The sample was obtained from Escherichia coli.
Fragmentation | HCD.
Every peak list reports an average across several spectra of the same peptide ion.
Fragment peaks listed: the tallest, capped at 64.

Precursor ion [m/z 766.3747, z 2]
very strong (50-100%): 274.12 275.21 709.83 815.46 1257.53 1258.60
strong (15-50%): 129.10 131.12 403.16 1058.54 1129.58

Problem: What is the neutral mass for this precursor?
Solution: First m/z − 1.00728, then × 2: 1530.735 Da.

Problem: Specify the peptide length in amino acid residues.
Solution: 13 amino acid residues.

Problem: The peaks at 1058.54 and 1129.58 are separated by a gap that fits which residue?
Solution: The two peaks differ by 71.04; this matches alanine (A), residue mass 71.04.

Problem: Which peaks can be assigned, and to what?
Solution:
275.21 y2 +KK
815.46 y7
1058.54 y9 +NE
1129.58 y10 +A
1258.60 y11 +E
709.83 y12²⁺ +C(cam)
274.12 b2 +LC(cam)
403.16 b3 +E
1257.53 b11
129.10 y1-H2O

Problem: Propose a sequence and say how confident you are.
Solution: LC(cam)EANEPEKADKK - 99%

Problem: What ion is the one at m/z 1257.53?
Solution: The signal at m/z 1257.53 corresponds to b11, namely the first 11 residues (LCEANEPEKAD), charge 1+.

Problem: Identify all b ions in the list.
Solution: b2, b3 and b11.